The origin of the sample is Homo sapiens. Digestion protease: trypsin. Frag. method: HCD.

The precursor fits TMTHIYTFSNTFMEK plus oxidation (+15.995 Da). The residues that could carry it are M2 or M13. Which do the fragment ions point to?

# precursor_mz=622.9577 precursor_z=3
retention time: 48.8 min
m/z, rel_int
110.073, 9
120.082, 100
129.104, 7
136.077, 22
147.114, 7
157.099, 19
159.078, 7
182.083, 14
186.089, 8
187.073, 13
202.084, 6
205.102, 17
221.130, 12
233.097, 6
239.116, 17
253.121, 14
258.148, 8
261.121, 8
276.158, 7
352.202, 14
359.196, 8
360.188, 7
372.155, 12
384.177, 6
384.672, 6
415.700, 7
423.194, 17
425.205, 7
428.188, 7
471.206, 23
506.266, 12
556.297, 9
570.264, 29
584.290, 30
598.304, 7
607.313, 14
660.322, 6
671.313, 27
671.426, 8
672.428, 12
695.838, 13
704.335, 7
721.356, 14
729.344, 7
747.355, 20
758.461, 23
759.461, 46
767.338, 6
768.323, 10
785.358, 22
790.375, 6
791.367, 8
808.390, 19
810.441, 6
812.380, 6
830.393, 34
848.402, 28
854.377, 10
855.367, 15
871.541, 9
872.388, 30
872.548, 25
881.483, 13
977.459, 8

The peptide is TMTHIYTFSNTFM(+15.99)EK; the site is M13. When tested against y4 at 570.264, b5 at 584.290 and y7 at 872.388, the placement at M13 holds and the placement at M2 does not.

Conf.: 0.99
Assignments: 147.114 -> y1, 276.158 -> y2, 423.194 -> y3, 570.264 -> y4, 671.313 -> y5, 785.358 -> y6, 872.388 -> y7, 233.097 -> b2, 471.206 -> b4, 584.290 -> b5, 747.355 -> b6, 848.402 -> b7, 129.104 -> y1-H2O, 258.148 -> y2-H2O, 359.196 -> y3-CH4SO, 506.266 -> y4-CH4SO, 607.313 -> y5-CH4SO, 721.356 -> y6-CH4SO, 767.338 -> y6-H2O, 768.323 -> y6-NH3, 384.177 -> y6-H2O 2+, 384.672 -> y6-NH3 2+, 808.390 -> y7-CH4SO, 854.377 -> y7-H2O, 855.367 -> y7-NH3, 428.188 -> y7-NH3 2+, 729.344 -> b6-H2O, 830.393 -> b7-H2O, 415.700 -> b7-H2O 2+, 977.459 -> b8-H2O, 205.102 -> a2, 556.297 -> a5, 202.084 -> int SN, 239.116 -> int TH, 352.202 -> int THI, 110.073 -> immonium H, 120.082 -> immonium F, 136.077 -> immonium Y